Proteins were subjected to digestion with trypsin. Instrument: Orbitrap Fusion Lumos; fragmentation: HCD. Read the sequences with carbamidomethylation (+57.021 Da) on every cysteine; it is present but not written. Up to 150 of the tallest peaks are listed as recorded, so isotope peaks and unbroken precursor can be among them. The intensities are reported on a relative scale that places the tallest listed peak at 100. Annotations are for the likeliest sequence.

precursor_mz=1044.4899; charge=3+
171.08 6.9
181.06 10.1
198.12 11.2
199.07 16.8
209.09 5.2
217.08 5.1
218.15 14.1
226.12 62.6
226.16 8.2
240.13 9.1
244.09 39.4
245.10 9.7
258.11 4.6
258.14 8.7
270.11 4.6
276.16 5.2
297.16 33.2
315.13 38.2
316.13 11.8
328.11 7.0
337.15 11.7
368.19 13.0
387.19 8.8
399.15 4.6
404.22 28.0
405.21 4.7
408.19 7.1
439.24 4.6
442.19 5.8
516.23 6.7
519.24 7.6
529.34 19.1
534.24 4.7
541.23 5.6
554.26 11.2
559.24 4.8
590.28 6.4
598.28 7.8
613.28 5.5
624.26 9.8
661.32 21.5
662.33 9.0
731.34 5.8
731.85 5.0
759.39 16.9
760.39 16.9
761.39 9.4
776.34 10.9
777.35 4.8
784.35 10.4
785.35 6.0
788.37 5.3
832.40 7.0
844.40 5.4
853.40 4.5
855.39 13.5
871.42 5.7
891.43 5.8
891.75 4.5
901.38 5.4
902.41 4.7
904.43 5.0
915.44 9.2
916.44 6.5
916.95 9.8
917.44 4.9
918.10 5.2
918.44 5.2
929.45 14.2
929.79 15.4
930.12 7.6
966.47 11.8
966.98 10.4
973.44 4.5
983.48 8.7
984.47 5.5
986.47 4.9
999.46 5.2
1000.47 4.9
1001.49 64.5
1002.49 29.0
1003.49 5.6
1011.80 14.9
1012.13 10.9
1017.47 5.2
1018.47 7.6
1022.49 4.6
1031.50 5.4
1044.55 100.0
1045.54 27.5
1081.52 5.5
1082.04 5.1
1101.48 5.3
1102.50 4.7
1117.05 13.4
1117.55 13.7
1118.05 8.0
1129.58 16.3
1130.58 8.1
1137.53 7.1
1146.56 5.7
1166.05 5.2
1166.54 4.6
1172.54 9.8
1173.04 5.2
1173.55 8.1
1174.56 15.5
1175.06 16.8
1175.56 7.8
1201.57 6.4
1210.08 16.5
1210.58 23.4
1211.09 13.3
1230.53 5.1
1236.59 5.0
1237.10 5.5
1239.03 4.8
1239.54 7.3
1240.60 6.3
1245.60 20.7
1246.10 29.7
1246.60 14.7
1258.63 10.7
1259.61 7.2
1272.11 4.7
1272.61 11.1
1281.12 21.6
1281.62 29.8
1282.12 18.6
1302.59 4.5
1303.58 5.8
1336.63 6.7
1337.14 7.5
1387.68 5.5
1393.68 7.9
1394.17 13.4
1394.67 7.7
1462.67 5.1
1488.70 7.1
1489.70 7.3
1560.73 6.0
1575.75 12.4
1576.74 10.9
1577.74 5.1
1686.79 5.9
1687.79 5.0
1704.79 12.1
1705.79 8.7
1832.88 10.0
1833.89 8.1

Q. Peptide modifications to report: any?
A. Nope.

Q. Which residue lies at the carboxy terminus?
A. K = lysine.

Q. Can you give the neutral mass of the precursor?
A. M = (m/z − 1.00728) × 3 = 3130.448 Da.

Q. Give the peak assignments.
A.
  218.15 y2 +AK
  404.22 y4 +GE
  519.24 y5 +D
  590.28 y6 +A
  661.32 y7 +A
  776.34 y8 +D
  904.43 y9 +K
  1001.49 y10 +P
  1129.58 y11 +K
  1258.63 y12 +E
  1387.68 y13 +E
  1488.70 y14 +T
  1575.75 y15 +S
  788.37 y15++
  1704.79 y16 +E
  1832.88 y17 +K
  916.95 y17++
  966.47 y18++ +V
  1081.52 y20++ +TE
  1117.05 y21++ +A
  1174.56 y22++ +D
  1210.08 y23++ +A
  1245.60 y24++ +A
  1281.12 y25++ +A
  1393.68 y27++ +PQ
  929.45 y27+++
  217.08 b2 +ES
  784.35 b8
  387.19 y4-NH3
  983.48 y10-H2O
  984.47 y10-NH3
  1240.60 y12-H2O
  1686.79 y16-H2O
  844.40 y16-NH3++
  1022.49 y19-NH3++
  1166.05 y22-NH3++
  1201.57 y23-NH3++
  1236.59 y24-H2O++
  1272.11 y25-H2O++
  1272.61 y25-NH3++
  1336.63 y26-NH3++
  199.07 b2-H2O
  328.11 b3-H2O
  624.26 b6-H2O
  198.12 internal PQ-CO
  226.12 internal PQ
  226.16 internal KP
  240.13 internal KE-H2O
  244.09 internal ADG
  258.11 internal AAD
  258.14 internal KE
  297.16 internal PQA
  315.13 internal AADG
  368.19 internal PQAA
  442.19 internal SEPQ
  554.26 internal PQAAAD
  598.28 internal PKDAAD
  245.10 internal ADG M+1
  316.13 internal AADG M+1
  662.33 y7 M+1
  777.35 y8 M+1
  785.35 b8 M+1
  917.44 y17++ M+1
  929.79 y27+++ M+1
  930.12 y27+++ M+2
  966.98 y18++ M+1
  1002.49 y10 M+1
  1003.49 y10 M+2
  1117.55 y21++ M+1
  1118.05 y21++ M+2
  1130.58 y11 M+1
  1175.06 y22++ M+1
  1175.56 y22++ M+2
  1210.58 y23++ M+1
  1211.09 y23++ M+2
  1237.10 y24-H2O++ M+1
  1246.10 y24++ M+1
  1246.60 y24++ M+2
  1281.62 y25++ M+1
  1282.12 y25++ M+2
  1337.14 y26-NH3++ M+1
  1394.17 y27++ M+1
  1394.67 y27++ M+2
  1489.70 y14 M+1
  1576.74 y15 M+1
  1577.74 y15 M+2
  1687.79 y16-H2O M+1
  1705.79 y16 M+1

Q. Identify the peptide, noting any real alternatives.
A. ESEPQAAADATEVKESTEEKPKDAADGEAK - 99%